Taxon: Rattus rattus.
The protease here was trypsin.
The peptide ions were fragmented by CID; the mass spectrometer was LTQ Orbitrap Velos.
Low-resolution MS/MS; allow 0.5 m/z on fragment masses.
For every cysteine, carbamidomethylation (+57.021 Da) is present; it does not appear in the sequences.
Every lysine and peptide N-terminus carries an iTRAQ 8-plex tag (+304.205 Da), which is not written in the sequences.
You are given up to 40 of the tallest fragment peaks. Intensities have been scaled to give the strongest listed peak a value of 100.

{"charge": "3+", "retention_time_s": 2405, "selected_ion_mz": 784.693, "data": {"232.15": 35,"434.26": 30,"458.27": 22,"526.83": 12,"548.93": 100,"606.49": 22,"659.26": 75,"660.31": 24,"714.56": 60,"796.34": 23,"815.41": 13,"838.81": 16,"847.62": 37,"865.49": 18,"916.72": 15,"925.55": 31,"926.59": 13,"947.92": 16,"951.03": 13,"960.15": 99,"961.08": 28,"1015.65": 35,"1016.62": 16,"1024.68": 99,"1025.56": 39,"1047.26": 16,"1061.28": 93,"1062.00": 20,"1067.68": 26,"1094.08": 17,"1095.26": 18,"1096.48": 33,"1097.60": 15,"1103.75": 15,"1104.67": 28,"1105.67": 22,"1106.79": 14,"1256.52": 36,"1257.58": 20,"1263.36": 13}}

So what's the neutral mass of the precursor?
2351.057 Da, where the mass equals 3 times (m/z − 1.00728).

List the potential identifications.
ESFQESEDTYRW(diox)PEGR
Confidence in the match: 90%
Close rivals: -

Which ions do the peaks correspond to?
[(232.15, "y2"), (434.26, "b1"), (458.27, "y4"), (548.93, "y8^2"), (606.49, "y9^2"), (659.26, "y5-NH3"), (660.31, "y5-NH3 M+1"), (714.56, "y11^2"), (796.34, "b4"), (815.41, "y6-NH3"), (838.81, "b11^2"), (916.72, "y14^2"), (925.55, "b5"), (926.59, "b5 M+1"), (947.92, "b12^2"), (951.03, "y15-H2O^2"), (960.15, "y15^2"), (1061.28, "b14^2"), (1096.48, "y8"), (1097.60, "y8 M+1"), (1256.52, "b8"), (1257.58, "b8 M+1")]

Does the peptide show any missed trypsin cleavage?
1 missed, following R11.

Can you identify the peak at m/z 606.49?
m/z 606.49 is assigned as y9^2, that is, the last 9 residues (DTYRWPEGR), charge 2+.